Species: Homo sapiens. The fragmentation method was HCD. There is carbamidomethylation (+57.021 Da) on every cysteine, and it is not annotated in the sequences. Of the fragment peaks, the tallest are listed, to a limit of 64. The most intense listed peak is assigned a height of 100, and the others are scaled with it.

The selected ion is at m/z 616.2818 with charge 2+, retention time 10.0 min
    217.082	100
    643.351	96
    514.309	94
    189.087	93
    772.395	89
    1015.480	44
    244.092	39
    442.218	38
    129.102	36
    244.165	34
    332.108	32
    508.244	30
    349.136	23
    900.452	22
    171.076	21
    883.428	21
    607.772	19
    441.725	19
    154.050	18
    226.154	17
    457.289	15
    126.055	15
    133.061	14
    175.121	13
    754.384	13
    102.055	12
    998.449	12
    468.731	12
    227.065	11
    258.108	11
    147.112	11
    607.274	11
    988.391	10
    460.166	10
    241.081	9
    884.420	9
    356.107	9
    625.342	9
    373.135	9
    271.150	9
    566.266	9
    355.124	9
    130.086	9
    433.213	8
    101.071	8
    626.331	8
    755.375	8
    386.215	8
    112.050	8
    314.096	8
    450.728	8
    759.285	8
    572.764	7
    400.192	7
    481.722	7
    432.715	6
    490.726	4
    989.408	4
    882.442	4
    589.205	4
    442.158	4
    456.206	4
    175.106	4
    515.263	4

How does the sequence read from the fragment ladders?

The precursor, m/z 616.2818 with charge state 2+, has neutral mass 1230.549 Da.

y ions in order from the C-terminus, measured from water plus a proton (19.018):
y1 147.112: +128.094 = K
y2 244.165: +97.053 = P
y4 457.289: +213.124 = maybe G + R, or N + V; order not shown
y5 514.309: +57.020 = G
y6 643.351: +129.042 = E
y7 772.395: +129.044 = E
y8 900.452: +128.057 = Q
y9 1015.480: +115.028 = D
Remaining mass between the last y ion and MH+: 216.08 = maybe D + T, or E + S; order not shown

Starting from a proton (1.007), the b series reads from the N-terminus:
b2 217.082: +216.075 = maybe D + T, or E + S; order not shown
b3 332.108: +115.026 = D
b4 460.166: +128.058 = Q
b5 589.205: +129.039 = E
b? 988.391: +399.186 = an unresolved gap
Spacing between the final b ion and MH+ minus water: 225.15 = maybe K + P; order not shown

These singly charged ions give only part of the sequence: [216.075]DQEEG[213.124]PK.

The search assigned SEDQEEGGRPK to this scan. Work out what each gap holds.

SE weighs 216.075, for the gap of 216.075.
GR weighs 213.123, for the gap of 213.124.
The peptide's calculated mass is 1230.548 Da.

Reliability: secure
Labelled peaks: 101.071 [immonium Q], 102.055 [immonium E], 129.102 [y(1)-H2O], 130.086 [y(1)-NH3], 147.112 [y(1)], 189.087 [a(2)], 217.082 [b(2)], 226.154 [y(2)-H2O], 244.092 [internal-DQ], 244.165 [y(2)], 258.108 [internal-QE], 271.150 [internal-GGR], 314.096 [b(3)-H2O], 332.108 [b(3)], 355.124 [internal-EDQ-H2O], 373.135 [internal-EDQ], 400.192 [internal-EGGR], 441.725 [y(8)-H2O(2+)], 442.158 [b(4)-H2O], 442.218 [y(8)-NH3(2+)], 450.728 [y(8)(2+)], 457.289 [y(4)], 460.166 [b(4)], 508.244 [y(9)(2+)], 514.309 [y(5)], 572.764 [y(10)(2+)], 589.205 [b(5)], 607.274 [precursor-H2O(2+)], 607.772 [precursor-NH3(2+)], 625.342 [y(6)-H2O], 626.331 [y(6)-NH3], 643.351 [y(6)], 754.384 [y(7)-H2O], 755.375 [y(7)-NH3], 772.395 [y(7)], 882.442 [y(8)-H2O], 883.428 [y(8)-NH3], 900.452 [y(8)], 988.391 [b(9)], 998.449 [y(9)-NH3], 1015.480 [y(9)]